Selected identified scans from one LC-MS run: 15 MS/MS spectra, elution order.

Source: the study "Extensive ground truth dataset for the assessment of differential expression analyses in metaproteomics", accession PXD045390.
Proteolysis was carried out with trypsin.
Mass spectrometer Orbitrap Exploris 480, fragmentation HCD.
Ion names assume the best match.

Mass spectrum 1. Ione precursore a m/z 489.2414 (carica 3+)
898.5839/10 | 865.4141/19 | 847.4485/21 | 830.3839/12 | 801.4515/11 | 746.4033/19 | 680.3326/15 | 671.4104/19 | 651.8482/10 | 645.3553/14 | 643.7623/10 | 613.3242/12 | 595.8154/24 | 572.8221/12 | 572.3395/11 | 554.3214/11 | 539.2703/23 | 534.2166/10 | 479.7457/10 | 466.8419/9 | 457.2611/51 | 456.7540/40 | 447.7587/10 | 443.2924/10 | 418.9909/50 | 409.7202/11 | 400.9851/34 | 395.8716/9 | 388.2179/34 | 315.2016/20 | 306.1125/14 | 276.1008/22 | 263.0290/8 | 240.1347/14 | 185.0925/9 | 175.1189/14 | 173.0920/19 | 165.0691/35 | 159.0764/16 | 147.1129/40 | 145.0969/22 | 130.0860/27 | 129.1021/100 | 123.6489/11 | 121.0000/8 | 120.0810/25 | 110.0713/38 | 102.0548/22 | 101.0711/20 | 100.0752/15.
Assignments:
147.11 y1 +K
388.22 y4 +PSG
645.36 y6 +EK
746.40 y7 +T
847.45 y8 +T
539.27 y10++ +TE
595.82 y11++ +L
276.10 b2 +M[Oxidation]Q
129.10 y1-H2O
130.09 y1-NH3
479.75 y9-H2O++
101.07 immonium Q
102.05 immonium E
Suggested sequence: M[Oxidation]QLTETTEKPSGK, fairly high, 90%

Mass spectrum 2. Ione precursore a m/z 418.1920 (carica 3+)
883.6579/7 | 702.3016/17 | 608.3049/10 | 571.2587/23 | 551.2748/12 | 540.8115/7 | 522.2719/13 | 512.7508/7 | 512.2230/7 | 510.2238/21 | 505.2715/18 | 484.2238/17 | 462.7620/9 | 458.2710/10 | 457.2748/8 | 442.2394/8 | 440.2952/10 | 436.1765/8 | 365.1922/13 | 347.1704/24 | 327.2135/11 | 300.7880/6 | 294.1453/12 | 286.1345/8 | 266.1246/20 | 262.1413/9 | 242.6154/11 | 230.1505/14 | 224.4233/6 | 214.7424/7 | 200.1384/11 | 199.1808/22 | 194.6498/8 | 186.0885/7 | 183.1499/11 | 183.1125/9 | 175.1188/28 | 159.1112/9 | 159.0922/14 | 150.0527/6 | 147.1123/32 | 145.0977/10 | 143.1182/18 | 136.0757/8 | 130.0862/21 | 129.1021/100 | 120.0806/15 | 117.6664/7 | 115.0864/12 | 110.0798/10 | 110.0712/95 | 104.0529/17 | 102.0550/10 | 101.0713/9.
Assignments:
175.12 y1 +R
347.17 y3 +GD
484.22 y4 +H
242.62 y4++
571.26 y5 +S
286.13 y5++
702.30 y6 +M
266.12 b2 +HQ
365.19 b3 +V
551.27 b4 +W
436.18 y7-NH3++
101.07 immonium Q
104.05 immonium M
110.07 immonium H
159.09 immonium W
Suggested sequence: HQVWMSHGDR, high, 99%

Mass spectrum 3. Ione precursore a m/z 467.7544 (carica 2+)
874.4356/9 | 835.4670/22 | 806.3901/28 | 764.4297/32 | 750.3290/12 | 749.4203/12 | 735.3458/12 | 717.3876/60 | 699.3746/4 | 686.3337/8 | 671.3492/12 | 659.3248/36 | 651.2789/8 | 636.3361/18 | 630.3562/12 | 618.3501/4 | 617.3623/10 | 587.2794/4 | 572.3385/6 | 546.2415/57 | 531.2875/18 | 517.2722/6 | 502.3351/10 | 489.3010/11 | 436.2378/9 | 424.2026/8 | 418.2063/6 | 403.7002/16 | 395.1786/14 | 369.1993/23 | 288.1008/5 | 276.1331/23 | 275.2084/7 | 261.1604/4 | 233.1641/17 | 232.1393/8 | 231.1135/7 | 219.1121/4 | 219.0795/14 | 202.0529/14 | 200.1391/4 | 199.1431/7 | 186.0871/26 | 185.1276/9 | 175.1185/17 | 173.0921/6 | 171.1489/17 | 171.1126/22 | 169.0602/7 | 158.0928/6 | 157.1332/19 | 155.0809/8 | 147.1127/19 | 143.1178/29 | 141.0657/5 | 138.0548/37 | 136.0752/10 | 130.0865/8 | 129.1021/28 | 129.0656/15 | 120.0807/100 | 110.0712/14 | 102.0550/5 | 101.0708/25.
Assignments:
147.11 y1 +K
489.30 y5
636.34 y6 +M[Oxidation]
749.42 y7 +I
186.09 b2 +AN
129.10 y1-H2O
130.09 y1-NH3
572.34 y6-CH4SO
169.06 b2-NH3
158.09 a2
Suggested sequence: ANIM[Oxidation]ATAVK, fairly high, 90%
Another precursor seems to contribute: VAFDAGVKK (2+, m/z 467.77): b2 171.11, y2 275.21, y5 502.34, y6 617.36, y7 764.43, y8 835.47

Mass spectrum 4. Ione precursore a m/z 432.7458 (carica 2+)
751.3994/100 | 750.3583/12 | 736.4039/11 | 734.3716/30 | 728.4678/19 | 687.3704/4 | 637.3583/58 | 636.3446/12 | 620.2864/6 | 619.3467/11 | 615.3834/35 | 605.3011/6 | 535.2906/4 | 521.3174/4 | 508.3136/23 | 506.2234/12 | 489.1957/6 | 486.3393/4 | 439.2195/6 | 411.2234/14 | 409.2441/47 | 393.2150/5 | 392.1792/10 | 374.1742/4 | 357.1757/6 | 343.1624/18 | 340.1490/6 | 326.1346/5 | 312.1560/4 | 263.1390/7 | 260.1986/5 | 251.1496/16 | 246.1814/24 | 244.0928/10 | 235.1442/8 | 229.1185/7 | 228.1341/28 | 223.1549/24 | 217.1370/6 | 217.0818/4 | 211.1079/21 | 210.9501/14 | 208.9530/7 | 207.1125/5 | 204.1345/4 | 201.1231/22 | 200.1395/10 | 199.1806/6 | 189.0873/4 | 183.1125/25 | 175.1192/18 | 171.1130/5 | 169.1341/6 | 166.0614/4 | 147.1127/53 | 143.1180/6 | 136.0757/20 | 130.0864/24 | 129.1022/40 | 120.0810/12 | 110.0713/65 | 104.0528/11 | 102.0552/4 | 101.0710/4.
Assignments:
147.11 y1 +K
246.18 y2 +V
409.24 y3 +Y
508.31 y4 +V
637.36 y5 +E
751.40 y6 +N
228.13 b2 +LN
357.18 b3 +E
129.10 y1-H2O
130.09 y1-NH3
619.35 y5-H2O
734.37 y6-NH3
211.11 b2-NH3
340.15 b3-NH3
439.22 b4-NH3
200.14 a2
201.12 int. EV-CO
229.12 int. EV
235.14 int. VY-CO
244.09 int. NE
263.14 int. VY
343.16 int. NEV
374.17 int. EVY-H2O
392.18 int. EVY
506.22 int. NEVY
102.06 immonium E
136.08 immonium Y
Suggested sequence: LNEVYVK, high, 99%

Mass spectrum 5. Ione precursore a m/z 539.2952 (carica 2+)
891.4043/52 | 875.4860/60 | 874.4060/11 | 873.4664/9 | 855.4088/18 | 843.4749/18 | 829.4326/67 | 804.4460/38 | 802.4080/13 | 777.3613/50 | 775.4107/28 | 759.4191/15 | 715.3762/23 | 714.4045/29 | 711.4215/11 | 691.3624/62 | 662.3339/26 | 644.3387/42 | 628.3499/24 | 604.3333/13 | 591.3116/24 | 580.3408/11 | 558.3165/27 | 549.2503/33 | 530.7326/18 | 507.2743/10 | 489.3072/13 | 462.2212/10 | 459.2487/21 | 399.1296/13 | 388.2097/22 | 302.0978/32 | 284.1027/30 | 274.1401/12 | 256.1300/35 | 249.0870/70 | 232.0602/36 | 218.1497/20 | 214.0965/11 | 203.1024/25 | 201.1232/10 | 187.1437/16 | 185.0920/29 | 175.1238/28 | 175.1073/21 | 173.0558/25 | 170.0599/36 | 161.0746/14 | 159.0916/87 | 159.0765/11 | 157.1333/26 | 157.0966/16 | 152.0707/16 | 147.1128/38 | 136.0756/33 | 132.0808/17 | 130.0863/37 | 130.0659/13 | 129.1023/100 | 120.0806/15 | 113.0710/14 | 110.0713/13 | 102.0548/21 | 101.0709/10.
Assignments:
147.11 y1 +K
489.31 y5
604.33 y6 +D
691.36 y7 +S
804.45 y8 +I
875.49 y9 +A
203.10 b2 +TT
274.14 b3 +A
129.10 y1-H2O
130.09 y1-NH3
185.09 b2-H2O
256.13 b3-H2O
175.11 a2
Suggested sequence: TTAISDAGLTK, high, 99%
Another precursor seems to contribute: WNDLSDEAK (2+, m/z 539.24): y2 218.15, y4 462.22, y5 549.25, y6 662.33, y7 777.36, y8 891.40

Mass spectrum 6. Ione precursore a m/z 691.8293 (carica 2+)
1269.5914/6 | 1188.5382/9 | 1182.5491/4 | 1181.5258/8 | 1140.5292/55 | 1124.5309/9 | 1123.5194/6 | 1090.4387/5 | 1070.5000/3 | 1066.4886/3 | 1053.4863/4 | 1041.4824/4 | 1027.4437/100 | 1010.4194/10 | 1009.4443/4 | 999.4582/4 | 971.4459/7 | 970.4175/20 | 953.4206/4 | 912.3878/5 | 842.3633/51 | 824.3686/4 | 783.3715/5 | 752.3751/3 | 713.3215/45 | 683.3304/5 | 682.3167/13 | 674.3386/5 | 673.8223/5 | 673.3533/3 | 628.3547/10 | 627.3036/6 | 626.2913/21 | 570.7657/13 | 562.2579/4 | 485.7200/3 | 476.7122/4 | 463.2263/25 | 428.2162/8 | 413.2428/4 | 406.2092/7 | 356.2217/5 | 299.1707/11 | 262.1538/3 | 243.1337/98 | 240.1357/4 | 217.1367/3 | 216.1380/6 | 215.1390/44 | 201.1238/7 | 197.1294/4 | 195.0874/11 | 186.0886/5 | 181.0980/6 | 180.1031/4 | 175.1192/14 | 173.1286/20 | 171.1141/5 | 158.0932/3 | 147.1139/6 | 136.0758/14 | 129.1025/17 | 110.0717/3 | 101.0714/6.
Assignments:
175.12 y1 +R
262.15 y2 +S
406.21 y4 +GS
463.23 y5 +G
626.29 y6 +Y
713.32 y7 +S
842.36 y8 +E
970.42 y9 +Q
485.72 y9++
1027.44 y10 +G
1140.53 y11 +I
570.77 y11++
1269.59 y12 +E
243.13 b2 +IE
356.22 b3 +I
413.24 b4 +G
158.09 y1-NH3
824.37 y8-H2O
476.71 y9-H2O++
1009.44 y10-H2O
1010.42 y10-NH3
1123.52 y11-NH3
562.26 y11-NH3++
215.14 a2
683.33 precursor-NH3++
171.11 int. IG
186.09 int. GQ
299.17 int. IGQ
428.22 int. EIGQ
101.07 immonium Q
136.08 immonium Y
Suggested sequence: IEIGQESYGGSSR, high, 99%

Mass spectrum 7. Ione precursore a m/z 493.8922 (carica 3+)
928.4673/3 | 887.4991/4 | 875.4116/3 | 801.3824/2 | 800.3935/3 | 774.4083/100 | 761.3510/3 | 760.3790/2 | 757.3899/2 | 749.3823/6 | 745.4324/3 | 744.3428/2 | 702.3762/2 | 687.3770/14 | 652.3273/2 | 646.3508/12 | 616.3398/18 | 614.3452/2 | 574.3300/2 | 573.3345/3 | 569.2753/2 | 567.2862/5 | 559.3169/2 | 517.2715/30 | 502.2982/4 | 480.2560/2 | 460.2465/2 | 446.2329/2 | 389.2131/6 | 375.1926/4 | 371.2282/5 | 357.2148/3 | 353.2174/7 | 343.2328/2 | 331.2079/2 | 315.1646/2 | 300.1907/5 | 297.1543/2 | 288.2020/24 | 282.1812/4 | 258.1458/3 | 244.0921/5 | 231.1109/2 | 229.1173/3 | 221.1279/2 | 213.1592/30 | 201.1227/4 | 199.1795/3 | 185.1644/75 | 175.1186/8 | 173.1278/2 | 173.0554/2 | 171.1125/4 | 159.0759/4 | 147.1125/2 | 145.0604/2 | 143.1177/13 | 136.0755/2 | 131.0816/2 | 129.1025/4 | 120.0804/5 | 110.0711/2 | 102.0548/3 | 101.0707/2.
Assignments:
175.12 y1 +R
652.33 y5
749.38 y6 +P
375.19 y6++
171.11 b2 +GL
143.12 a2
258.15 a3
102.05 immonium E
110.07 immonium H
Suggested sequence: GLDGSGEDPPHWGR, fairly high, 90%
Another precursor seems to contribute: VISAVGGDIR (2+, m/z 493.79): b2 213.16, y2 288.20, b3 300.19, b4 371.23, y5 517.27, y6 616.34, y7 687.38, y8 774.41

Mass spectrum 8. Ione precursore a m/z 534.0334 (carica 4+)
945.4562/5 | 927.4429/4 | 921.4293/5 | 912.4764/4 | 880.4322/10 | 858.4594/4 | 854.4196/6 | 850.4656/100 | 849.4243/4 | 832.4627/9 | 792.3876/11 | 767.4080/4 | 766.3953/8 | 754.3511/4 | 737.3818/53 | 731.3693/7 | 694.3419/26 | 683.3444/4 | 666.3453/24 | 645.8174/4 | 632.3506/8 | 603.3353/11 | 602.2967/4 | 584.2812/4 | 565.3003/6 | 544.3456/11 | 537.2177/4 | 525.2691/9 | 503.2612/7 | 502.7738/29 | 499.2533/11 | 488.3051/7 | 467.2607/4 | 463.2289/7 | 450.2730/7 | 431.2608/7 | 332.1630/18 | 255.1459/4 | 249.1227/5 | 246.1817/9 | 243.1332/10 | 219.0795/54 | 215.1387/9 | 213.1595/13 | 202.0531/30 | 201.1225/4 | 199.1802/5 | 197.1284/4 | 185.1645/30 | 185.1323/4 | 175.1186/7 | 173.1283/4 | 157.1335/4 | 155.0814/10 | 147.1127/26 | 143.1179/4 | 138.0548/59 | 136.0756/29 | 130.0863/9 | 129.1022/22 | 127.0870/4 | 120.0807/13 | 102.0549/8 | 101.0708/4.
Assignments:
147.11 y1 +K
246.18 y2 +V
488.31 y4 +EL
603.34 y5 +D
766.40 y6 +Y
880.43 y7 +N
243.13 b2 +IE
129.10 y1-H2O
130.09 y1-NH3
215.14 a2
102.05 immonium E
136.08 immonium Y
Suggested sequence: IENEKDKPVTVNYDELVK, fairly high, 90%
Another precursor seems to contribute: AM[Oxidation]LATDGFVK (2+, m/z 534.77): b2 219.08, b3 332.16, y4 450.27, y5 565.30, y6 666.35, y7 737.38, y8 850.47

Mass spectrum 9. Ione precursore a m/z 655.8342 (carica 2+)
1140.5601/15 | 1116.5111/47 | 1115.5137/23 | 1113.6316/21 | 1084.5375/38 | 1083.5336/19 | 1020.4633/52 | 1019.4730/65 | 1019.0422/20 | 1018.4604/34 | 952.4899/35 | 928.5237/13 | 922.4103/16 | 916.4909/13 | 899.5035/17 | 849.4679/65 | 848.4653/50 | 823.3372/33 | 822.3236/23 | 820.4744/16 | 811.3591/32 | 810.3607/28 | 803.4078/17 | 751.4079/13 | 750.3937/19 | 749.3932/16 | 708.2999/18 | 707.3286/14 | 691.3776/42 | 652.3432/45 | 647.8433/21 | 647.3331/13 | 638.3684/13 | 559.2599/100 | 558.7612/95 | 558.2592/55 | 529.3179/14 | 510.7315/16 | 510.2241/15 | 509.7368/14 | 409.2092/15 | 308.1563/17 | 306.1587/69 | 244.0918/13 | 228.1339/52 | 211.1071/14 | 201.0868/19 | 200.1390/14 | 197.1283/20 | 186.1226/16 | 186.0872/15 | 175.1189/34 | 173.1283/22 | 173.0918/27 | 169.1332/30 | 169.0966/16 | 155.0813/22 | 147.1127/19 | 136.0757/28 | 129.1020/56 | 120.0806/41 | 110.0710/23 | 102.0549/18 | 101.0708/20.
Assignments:
147.11 y1 +K
691.38 y7
952.49 y10 +GGF
1083.53 y11 +M
228.13 b2 +LN
129.10 y1-H2O
211.11 b2-NH3
200.14 a2
120.08 immonium F
136.08 immonium Y
Suggested sequence: LNMGGFPAYAAAK, fairly high, 90%
Another precursor seems to contribute: VKGGYFPVPPVDSAQDMR (3+, m/z 654.99): y1 175.12, y2 306.16, b6 652.34, b7 749.39, b8 848.47, y9 1018.46, y10 1115.51

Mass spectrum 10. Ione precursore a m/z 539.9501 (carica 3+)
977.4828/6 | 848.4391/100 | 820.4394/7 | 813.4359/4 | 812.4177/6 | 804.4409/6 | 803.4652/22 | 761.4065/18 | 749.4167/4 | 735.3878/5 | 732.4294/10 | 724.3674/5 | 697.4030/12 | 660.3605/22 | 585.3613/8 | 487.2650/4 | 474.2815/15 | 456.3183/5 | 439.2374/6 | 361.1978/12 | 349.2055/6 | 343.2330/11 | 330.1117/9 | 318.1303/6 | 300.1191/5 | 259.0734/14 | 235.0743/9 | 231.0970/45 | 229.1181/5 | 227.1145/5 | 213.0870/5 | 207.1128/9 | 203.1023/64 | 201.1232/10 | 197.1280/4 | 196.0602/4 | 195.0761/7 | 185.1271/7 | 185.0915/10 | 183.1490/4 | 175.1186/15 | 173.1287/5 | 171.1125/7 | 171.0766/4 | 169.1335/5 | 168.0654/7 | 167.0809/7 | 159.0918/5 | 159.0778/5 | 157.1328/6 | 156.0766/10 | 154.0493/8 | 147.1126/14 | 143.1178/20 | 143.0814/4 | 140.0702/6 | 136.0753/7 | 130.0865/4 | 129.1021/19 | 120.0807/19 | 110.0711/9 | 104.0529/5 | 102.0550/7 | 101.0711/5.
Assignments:
147.11 y1 +K
197.13 y3++ +FV
749.42 y7
724.37 y13++
171.11 b2 +AV
129.10 y1-H2O
130.09 y1-NH3
143.12 a2
110.07 immonium H
120.08 immonium F
Suggested sequence: AVIDDHFAPTASFVK, fairly high, 90%

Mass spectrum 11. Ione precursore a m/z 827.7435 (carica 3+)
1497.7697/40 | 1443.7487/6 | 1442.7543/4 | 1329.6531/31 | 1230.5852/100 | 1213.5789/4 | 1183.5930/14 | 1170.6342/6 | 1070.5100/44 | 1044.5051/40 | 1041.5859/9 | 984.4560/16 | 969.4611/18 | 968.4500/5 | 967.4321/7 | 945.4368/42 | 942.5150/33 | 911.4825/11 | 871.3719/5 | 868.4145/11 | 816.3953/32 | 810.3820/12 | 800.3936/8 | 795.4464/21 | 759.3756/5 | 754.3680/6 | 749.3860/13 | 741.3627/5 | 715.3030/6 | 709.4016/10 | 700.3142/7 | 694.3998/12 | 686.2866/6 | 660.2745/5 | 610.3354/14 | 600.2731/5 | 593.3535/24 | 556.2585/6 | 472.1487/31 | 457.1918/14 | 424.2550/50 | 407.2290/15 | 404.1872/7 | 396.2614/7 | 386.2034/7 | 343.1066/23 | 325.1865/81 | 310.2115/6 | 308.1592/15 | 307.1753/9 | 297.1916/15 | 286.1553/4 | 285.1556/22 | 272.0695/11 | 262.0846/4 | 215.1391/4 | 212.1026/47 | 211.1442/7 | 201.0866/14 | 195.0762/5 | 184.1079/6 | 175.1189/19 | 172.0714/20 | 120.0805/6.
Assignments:
175.12 y1 +R
593.35 y5
694.40 y6 +T
795.45 y7 +T
942.52 y8 +F
1041.59 y9 +V
1170.63 y10 +E
1497.77 y13 +PTE
749.39 y13++
911.48 y16++ +PNI
172.07 b2 +NG
285.16 b3 +I
386.20 b4 +T
660.27 b6 +C[Carbamidomethyl]N
871.37 b8 +PN
984.46 b9 +I
967.43 b9-NH3
457.19 int. PTEE
556.26 int. PTEEV
120.08 immonium F
Suggested sequence: NGITC[Carbamidomethyl]NPNIPTEEVFTTPHALR, high, 99%
Another precursor seems to contribute: NPLVWVEGNQINDR (2+, m/z 827.42): b2 212.10, b3 325.19, y3 404.19, b4 424.26, b5 610.34, b6 709.40, y6 759.38, y7 816.40, y8 945.44, y9 1044.51, y10 1230.59, y11 1329.65

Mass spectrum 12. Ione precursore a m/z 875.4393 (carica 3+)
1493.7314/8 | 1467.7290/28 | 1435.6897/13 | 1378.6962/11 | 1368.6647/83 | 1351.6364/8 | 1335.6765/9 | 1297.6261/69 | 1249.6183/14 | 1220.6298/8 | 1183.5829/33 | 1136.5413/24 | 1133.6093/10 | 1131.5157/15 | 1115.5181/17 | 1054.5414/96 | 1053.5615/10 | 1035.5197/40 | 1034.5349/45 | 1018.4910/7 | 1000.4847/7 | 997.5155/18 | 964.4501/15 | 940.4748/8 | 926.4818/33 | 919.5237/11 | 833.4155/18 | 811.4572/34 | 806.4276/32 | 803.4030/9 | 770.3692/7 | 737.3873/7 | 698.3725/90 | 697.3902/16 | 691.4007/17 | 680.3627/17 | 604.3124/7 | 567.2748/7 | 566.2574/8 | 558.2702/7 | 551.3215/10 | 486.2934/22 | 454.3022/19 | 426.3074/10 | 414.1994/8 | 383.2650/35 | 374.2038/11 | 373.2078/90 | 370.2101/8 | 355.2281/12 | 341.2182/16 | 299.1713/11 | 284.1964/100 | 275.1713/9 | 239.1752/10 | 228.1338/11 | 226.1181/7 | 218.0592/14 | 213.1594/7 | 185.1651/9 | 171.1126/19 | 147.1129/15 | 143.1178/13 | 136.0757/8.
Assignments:
147.11 y1 +K
691.40 y7
806.43 y8 +D
919.52 y9 +I
1034.53 y10 +D
1133.61 y11 +V
1220.63 y12 +S
1335.68 y13 +D
1493.73 y15 +SA
228.13 b2 +LN
299.17 b3 +A
370.21 b4 +A
604.31 b6 +YA
803.40 b8 +AQ
1018.49 b11 +GGT
1000.48 b11-H2O
136.08 immonium Y
Suggested sequence: LNAAYAAQGGTISADSVDIDGTTATLK, high, 99%
Another precursor seems to contribute: GIIVANEGADLPDLPEK (2+, m/z 875.97): b2 171.11, b3 284.20, y3 373.21, b4 383.27, b5 454.30, y4 486.29, b7 697.39, y6 698.37, y7 811.46, y8 926.48, b10 940.47, y9 997.52, b11 1053.56, y10 1054.54, y11 1183.58, y12 1297.63, y13 1368.66, y14 1467.73

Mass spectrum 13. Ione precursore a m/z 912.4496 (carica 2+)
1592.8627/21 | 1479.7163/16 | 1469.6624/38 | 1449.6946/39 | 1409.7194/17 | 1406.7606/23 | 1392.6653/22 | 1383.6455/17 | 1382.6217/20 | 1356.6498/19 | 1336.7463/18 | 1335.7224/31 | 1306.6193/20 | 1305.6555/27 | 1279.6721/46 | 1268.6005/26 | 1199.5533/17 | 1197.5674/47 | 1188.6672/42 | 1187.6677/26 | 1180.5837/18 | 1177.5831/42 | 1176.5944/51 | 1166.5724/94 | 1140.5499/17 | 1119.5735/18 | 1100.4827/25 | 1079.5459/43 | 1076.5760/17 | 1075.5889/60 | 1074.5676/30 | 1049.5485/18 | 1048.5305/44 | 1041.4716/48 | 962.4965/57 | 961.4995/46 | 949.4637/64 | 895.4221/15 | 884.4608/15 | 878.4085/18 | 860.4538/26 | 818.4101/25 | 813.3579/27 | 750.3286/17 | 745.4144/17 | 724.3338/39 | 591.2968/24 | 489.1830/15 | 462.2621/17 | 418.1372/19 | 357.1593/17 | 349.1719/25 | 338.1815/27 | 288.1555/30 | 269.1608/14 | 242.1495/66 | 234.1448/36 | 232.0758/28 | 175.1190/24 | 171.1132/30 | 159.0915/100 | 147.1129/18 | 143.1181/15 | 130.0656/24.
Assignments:
175.12 y1 +R
338.18 y2 +Y
813.36 y6
1041.47 y8 +DL
1140.55 y9 +V
1197.57 y10 +G
1268.60 y11 +A
1382.62 y12 +N
1469.66 y13 +S
171.11 b2 +VA
242.15 b3 +A
143.12 a2
Suggested sequence: VAALSNAGVDLSC[Carbamidomethyl]LDYR, high, 99%
Another precursor seems to contribute: AC[Carbamidomethyl]GEAFLLTDAGGVNLSK (2+, m/z 911.95): y1 147.11, b2 232.08, y2 234.14, b4 418.14, y9 860.45, y10 961.50, y12 1187.67

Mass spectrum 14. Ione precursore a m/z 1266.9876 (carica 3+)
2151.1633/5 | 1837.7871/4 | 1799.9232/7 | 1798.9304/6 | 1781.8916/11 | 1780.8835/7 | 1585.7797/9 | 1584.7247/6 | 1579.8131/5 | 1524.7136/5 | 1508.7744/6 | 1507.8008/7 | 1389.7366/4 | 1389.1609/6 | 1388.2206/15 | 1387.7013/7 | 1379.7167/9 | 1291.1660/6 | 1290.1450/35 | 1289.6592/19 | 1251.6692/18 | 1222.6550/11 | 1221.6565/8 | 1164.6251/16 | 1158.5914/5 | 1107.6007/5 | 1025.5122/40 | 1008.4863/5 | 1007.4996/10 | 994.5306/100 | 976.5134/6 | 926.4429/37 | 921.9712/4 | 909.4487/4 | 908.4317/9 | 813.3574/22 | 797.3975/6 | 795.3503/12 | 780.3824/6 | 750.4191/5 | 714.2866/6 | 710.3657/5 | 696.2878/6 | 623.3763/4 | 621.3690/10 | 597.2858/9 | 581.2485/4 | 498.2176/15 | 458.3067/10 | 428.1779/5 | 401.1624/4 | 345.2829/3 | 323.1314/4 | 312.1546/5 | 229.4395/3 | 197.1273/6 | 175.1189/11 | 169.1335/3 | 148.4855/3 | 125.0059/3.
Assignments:
175.12 y1 +R
458.31 y4 +GII
621.37 y5 +Y
750.42 y6 +E
994.53 y8 +PF
1107.60 y9 +I
1164.63 y10 +G
1251.67 y11 +S
1379.72 y12 +Q
1507.80 y13 +Q
1798.93 y16 +GYA
2151.16 y20
1289.66 y25++
1387.70 y27++ +PV
714.29 b7
813.36 b8 +V
926.44 b9 +I
1025.51 b10 +V
1221.66 b12 +PV
976.51 y8-H2O
1780.88 y16-H2O
1781.89 y16-NH3
581.25 b6-H2O
696.29 b7-H2O
795.35 b8-H2O
908.43 b9-H2O
1007.50 b10-H2O
169.13 int. PV-CO
197.13 int. PV
312.15 int. PVD
401.16 int. VDAD
428.18 int. PDGGT
498.22 int. PVDAD
597.29 int. PVDADV
1222.66 b12 13C
1799.92 y16 13C
Suggested sequence: ESPVDADVIVPVPDGGTPAALGYAQQSGIPFEYGIIR, fairly high, 90%

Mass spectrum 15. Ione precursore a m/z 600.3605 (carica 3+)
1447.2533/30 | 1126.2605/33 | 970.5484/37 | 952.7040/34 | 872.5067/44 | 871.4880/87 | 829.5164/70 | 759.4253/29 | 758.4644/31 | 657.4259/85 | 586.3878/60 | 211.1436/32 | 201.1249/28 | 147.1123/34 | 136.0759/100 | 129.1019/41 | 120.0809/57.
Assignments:
147.11 y1 +K
586.39 y6
657.43 y7 +A
758.46 y8 +T
829.52 y9 +A
211.14 b2 +IP
871.49 b8
970.55 b9 +V
129.10 y1-H2O
136.08 immonium Y
Suggested sequence: IPVLIDGYVATAAAAILK, fairly high, 90%